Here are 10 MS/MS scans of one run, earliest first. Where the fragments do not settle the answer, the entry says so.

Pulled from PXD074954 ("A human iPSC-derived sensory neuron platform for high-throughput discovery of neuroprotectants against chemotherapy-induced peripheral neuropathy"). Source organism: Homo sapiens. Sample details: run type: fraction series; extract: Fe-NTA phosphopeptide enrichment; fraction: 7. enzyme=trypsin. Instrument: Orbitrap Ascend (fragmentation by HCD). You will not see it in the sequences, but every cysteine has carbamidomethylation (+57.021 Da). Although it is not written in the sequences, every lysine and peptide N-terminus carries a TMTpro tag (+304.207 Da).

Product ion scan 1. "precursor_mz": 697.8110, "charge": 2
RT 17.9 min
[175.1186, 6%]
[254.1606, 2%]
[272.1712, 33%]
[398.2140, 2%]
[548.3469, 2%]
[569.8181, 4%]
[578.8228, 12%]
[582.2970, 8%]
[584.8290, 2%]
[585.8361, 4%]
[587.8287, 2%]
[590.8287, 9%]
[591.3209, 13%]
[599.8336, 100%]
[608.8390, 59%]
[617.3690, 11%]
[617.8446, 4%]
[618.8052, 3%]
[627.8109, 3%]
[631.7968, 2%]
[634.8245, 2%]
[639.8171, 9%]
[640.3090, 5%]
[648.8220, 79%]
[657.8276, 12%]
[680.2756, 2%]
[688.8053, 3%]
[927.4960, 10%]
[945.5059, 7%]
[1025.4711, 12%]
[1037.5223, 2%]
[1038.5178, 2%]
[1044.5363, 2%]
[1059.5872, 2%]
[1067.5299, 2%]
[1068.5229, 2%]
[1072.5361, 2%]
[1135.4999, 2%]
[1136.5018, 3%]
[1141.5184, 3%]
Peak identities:
ion	m/z
y1 +R	175.1186
y2 +P	272.1712
y6	680.2756
b2 +SR	548.3469
y2-H2O	254.1606
y4-H3PO4	398.2140
y6-H3PO4	582.2970
b3-H3PO4	617.3690
b7-H3PO4	1025.4711
precursor-H3PO4²⁺	648.8220
precursor-H2O²⁺	688.8053
Suggested sequence: SRS[+79.9663]PSGS[+79.9663]PR
Confidence in the match: strong, 95%
Other contenders: none in contention
Precursor error: -0.2 ppm
Bonds covered: 4 of 8
Neutral mass: 1393.607 Da
Stretches of unproven order: S1-R2, P4-S7

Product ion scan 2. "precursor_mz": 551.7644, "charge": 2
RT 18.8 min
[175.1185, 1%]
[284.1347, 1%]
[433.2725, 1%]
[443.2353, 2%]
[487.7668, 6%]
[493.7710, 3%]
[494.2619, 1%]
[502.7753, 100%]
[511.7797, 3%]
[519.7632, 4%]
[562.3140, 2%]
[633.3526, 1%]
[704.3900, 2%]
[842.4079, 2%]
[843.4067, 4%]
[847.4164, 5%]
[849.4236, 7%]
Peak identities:
ion	m/z
y1 +R	175.1185
b1 +Q	433.2725
b2 +E	562.3140
b3 +A	633.3526
b4 +A	704.3900
y5-H3PO4	443.2353
precursor-H3PO4²⁺	502.7753
Suggested sequence: QEAAGS[+79.9663]R
Confidence in the match: very strong, 99%
Other contenders: none in contention
Precursor error: +0.2 ppm
Bonds covered: 5 of 6
Neutral mass: 1101.514 Da
Stretches of unproven order: G5-S6

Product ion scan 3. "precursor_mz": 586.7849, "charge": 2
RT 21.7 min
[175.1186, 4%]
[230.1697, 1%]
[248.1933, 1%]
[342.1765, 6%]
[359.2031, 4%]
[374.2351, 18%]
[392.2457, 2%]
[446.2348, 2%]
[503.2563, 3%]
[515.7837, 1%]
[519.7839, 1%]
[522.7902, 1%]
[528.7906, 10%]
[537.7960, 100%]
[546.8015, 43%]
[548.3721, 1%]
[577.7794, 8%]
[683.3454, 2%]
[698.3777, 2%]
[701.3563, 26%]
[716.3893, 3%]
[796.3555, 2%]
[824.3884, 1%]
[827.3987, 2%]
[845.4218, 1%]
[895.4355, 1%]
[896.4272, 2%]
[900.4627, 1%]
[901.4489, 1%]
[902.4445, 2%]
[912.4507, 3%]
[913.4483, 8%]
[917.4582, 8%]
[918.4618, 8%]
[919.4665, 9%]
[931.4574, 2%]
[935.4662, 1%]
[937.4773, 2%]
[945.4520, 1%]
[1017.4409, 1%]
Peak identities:
ion	m/z
y1 +R	175.1186
y3 +PS	359.2031
y4 +S	446.2348
y5 +G	503.2563
y7 +PT	701.3563
y3-NH3	342.1765
y7-H2O	683.3454
b5-H3PO4	716.3893
b5-H2O	796.3555
precursor-H3PO4²⁺	537.7960
precursor-H2O²⁺	577.7794
Suggested sequence: S[+79.9663]PTGSPSR
Confidence in the match: very strong, 99%
Other contenders: none in contention
Precursor error: -0.6 ppm
Bonds covered: 5 of 7
Neutral mass: 1171.555 Da
Stretches of unproven order: P2-T3, P6-S7

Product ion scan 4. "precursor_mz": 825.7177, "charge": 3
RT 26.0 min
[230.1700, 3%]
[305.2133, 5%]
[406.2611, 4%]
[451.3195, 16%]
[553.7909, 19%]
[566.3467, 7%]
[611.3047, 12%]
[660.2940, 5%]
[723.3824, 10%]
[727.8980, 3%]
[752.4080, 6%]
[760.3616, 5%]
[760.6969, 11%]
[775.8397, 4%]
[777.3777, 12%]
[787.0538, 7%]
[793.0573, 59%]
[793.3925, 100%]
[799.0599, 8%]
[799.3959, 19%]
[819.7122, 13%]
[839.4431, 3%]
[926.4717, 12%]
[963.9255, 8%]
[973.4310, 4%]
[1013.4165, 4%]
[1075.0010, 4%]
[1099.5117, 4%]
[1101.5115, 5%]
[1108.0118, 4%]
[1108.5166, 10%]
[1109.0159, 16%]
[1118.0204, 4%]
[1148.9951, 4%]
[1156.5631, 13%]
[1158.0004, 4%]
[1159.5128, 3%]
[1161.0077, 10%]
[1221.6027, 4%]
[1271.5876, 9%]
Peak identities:
ion	m/z
y1 +K	451.3195
y2 +D	566.3467
y4 +GE	752.4080
y5 +S	839.4431
y6 +S	926.4717
y8 +TE	1156.5631
y9 +D	1271.5876
y12²⁺ +RGT	793.3925
b1 +T	406.2611
b4 +STE	723.3824
b9²⁺	660.2940
b8-H3PO4²⁺	553.7909
b9-H3PO4	1221.6027
b9-H3PO4²⁺	611.3047
b16-H3PO4²⁺	963.9255
precursor-H3PO4³⁺	793.0573
precursor-H2O³⁺	819.7122
cleaved tag	305.2133
Suggested sequence: TSTES[+79.9663]RGTDTESSGEDK
Confidence in the match: weak, 55%
Other contenders: TSTESRGT[+79.9663]DTESSGEDK, very weak, 35%; TS[+79.9663]TESRGTDTESSGEDK, very weak, 5%
Neutral mass: 2474.131 Da

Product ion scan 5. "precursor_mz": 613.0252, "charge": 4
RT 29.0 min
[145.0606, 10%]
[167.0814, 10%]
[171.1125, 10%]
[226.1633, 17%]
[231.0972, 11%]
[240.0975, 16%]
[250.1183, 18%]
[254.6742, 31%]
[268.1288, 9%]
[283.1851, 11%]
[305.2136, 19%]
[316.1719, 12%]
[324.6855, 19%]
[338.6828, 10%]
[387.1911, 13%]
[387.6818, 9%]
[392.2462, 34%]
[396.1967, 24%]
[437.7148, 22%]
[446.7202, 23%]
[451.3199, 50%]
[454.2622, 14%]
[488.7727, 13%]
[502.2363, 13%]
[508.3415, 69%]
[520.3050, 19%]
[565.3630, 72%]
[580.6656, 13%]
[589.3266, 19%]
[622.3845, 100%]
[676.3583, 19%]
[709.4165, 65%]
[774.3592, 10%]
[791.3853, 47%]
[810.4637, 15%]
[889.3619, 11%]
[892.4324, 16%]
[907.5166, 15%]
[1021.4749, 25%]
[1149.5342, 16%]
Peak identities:
ion	m/z
y1 +K	451.3199
y1²⁺	226.1633
y2 +G	508.3415
y2²⁺	254.6742
y3 +G	565.3630
y3²⁺	283.1851
y4 +G	622.3845
y5 +S	709.4165
y6 +T	810.4637
y7 +P	907.5166
y7²⁺	454.2622
b1 +S	392.2462
b2 +Q	520.3050
b5 +S[+79.9663]SD	889.3619
y8-H3PO4²⁺	488.7727
b3-H3PO4	589.3266
b4-H3PO4	676.3583
b5-H3PO4	791.3853
b6-H3PO4	892.4324
b7-H3PO4	1021.4749
b8-H3PO4	1149.5342
internal SG	145.0606
internal TE	231.0972
cleaved tag	305.2136
Suggested sequence: SQS[+79.9663]SDTEQQS[+79.9663]PTSGGGK
Confidence in the match: strong, 85%
Other contenders: SQSS[+79.9663]DTEQQS[+79.9663]PTSGGGK, very weak, 15%
Precursor error: +0.5 ppm
Bonds covered: 10 of 16
Neutral mass: 2448.072 Da
Stretches of unproven order: S3-D5, T6-S10

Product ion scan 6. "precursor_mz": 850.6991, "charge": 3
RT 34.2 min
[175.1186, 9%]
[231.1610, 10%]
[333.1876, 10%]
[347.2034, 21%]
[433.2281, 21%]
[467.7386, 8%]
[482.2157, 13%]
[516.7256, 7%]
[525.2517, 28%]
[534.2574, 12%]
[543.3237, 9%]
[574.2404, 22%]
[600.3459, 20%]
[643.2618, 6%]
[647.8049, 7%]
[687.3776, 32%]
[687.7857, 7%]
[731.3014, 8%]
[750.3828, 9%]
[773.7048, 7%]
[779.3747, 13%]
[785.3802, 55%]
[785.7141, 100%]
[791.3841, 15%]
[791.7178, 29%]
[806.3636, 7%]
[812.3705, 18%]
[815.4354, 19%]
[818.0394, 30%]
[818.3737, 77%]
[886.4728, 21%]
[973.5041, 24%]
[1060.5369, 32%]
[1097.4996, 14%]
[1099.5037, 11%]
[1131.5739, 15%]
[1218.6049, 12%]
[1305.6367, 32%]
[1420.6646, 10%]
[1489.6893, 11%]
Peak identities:
ion	m/z
y1 +R	175.1186
y3 +GT	333.1876
y5 +PL	543.3237
y6 +G	600.3459
y7 +S	687.3776
y8 +Q	815.4354
y9 +A	886.4728
y10 +S	973.5041
y11 +S	1060.5369
y12 +A	1131.5739
y13 +S	1218.6049
y14 +S	1305.6367
y15 +D	1420.6646
b1²⁺ +R	231.1610
b5²⁺	482.2157
y16-H3PO4	1489.6893
b3-H3PO4²⁺	347.2034
b5-H3PO4²⁺	433.2281
b6-H3PO4²⁺	516.7256
b7-H3PO4²⁺	574.2404
precursor-H3PO4³⁺	818.0394
precursor-H3PO4³⁺ isotope	818.3737
Suggested sequence: RYS[+79.9663]GDS[+79.9663]DSSASSAQSGPLGTR
Confidence in the match: very strong, 99%
Other contenders: none in contention
Precursor error: -0.1 ppm
Bonds covered: 15 of 20
Neutral mass: 2549.075 Da
Stretches of unproven order: Y2-D5, P17-L18, G19-T20

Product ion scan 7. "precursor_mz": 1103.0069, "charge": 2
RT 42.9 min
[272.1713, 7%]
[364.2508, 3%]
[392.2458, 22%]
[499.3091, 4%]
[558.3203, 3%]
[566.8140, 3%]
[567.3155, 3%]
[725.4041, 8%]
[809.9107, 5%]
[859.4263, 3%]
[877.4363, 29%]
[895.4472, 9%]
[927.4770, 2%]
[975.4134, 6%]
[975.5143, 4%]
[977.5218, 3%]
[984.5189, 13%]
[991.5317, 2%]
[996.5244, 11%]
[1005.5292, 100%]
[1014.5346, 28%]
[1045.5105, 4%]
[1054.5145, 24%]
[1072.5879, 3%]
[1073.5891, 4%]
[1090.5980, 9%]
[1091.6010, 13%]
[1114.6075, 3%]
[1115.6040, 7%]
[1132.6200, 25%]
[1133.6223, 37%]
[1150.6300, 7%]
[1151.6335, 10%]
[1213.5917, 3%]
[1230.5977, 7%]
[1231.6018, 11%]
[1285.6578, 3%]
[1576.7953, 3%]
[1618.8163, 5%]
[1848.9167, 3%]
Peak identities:
ion	m/z
y2 +PR	272.1713
y4 +AR	499.3091
y6 +PE	725.4041
y10	1230.5977
b1 +S	392.2458
b6	975.4134
y10-H3PO4	1132.6200
y10-H3PO4²⁺	566.8140
b3-H3PO4	558.3203
b6-H3PO4	877.4363
a1	364.2508
y10-H3PO4²⁺ isotope	567.3155
y10 isotope	1231.6018
Suggested sequence: SPS[+79.9663]FGDPQLS[+79.9663]PEARPR
Confidence in the match: moderate, 80%
Other contenders: S[+79.9663]PSFGDPQLS[+79.9663]PEARPR, very weak, 10%
Neutral mass: 2203.999 Da

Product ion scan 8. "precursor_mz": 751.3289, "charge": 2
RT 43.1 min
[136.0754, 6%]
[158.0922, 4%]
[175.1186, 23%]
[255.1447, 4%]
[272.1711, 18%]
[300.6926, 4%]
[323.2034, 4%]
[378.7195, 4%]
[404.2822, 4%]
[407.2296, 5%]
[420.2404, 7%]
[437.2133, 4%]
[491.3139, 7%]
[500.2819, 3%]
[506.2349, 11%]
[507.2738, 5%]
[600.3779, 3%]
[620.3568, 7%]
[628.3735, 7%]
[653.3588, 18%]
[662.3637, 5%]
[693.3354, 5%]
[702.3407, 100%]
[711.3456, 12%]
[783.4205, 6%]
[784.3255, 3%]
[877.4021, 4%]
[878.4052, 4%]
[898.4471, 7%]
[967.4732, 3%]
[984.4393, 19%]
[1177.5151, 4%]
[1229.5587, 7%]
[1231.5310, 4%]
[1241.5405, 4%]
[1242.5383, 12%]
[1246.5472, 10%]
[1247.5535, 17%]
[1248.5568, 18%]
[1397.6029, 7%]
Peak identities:
ion	m/z
y1 +R	175.1186
y3 +FD	437.2133
b1 +D	420.2404
b2 +S	507.2738
b3 +I	620.3568
b4 +Y	783.4205
b5 +D	898.4471
y1-NH3	158.0922
y4-H3PO4	506.2349
y6-H3PO4	784.3255
y8-H3PO4	984.4393
b6-H3PO4	967.4732
b8-H3PO4	1229.5587
precursor-H3PO4²⁺	702.3407
Y immonium	136.0754
Suggested sequence: DSIYDS[+79.9663]FDR
Confidence in the match: very strong, 99%
Other contenders: none in contention
Precursor error: -1.7 ppm
Bonds covered: 7 of 8
Neutral mass: 1500.643 Da
Stretches of unproven order: F7-D8

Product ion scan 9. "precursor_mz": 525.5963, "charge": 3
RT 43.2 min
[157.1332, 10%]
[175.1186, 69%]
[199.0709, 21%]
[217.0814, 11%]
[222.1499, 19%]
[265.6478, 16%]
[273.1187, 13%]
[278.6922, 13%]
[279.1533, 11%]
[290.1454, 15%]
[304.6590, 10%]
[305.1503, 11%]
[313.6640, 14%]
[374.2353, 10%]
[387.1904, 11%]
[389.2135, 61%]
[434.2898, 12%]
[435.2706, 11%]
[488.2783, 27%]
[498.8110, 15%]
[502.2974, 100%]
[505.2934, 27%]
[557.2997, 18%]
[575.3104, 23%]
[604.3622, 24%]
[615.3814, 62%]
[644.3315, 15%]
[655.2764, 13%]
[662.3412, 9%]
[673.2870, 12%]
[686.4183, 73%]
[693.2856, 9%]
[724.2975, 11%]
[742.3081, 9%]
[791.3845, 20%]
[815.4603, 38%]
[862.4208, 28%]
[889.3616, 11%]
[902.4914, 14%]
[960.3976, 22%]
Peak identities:
ion	m/z
y1 +R	175.1186
y2 +D	290.1454
y3 +V	389.2135
y4 +L	502.2974
y5 +L	615.3814
y6 +A	686.4183
y7 +E	815.4603
y8 +S	902.4914
b3 +S[+79.9663]NS	673.2870
b5 +SE	889.3616
b6 +A	960.3976
y2-NH3	273.1187
b2-H3PO4	488.2783
b3-H3PO4	575.3104
b3-H2O	655.2764
b4-H3PO4	662.3412
b4-H2O	742.3081
b5-H3PO4	791.3845
b6-H3PO4	862.4208
internal SE-H2O	199.0709
internal SE	217.0814
Suggested sequence: S[+79.9663]NSSEALLVDR
Confidence in the match: very strong, 98%
Other contenders: none in contention
Precursor error: -0.2 ppm
Bonds covered: 8 of 10
Neutral mass: 1573.767 Da
Stretches of unproven order: S1-S3

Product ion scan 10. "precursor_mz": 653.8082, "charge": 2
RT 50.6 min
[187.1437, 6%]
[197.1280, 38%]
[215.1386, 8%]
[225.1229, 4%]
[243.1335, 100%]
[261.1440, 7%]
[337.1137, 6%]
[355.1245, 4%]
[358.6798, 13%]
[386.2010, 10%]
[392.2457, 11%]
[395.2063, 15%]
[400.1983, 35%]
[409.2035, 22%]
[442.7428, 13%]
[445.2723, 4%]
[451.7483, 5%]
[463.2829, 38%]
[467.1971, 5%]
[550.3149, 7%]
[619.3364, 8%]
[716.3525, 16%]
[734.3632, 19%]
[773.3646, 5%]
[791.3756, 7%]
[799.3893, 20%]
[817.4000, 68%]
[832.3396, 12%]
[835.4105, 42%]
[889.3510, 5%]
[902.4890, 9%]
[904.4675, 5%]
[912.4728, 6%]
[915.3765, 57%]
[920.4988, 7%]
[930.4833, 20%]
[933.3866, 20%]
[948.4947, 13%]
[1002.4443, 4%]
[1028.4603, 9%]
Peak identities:
ion	m/z
y2 +EL	261.1440
y8	915.3765
b1 +S	392.2457
b2 +A	463.2829
b3 +S	550.3149
b5 +S[+79.9663]D	832.3396
b6 +T	933.3866
y2-H2O	243.1335
y8-H3PO4	817.4000
b2-H2O	445.2723
b4-H3PO4	619.3364
b5-H3PO4	734.3632
b6-H3PO4	835.4105
b7-H3PO4	948.4947
b7-H2O	1028.4603
internal TI-CO	187.1437
internal TI-H2O	197.1280
internal TI	215.1386
Suggested sequence: SASS[+79.9663]DTIEL
Confidence in the match: very strong, 98%
Other contenders: none in contention
Precursor error: -0.6 ppm
Bonds covered: 6 of 8
Neutral mass: 1305.602 Da
Stretches of unproven order: S4-D5, E8-L9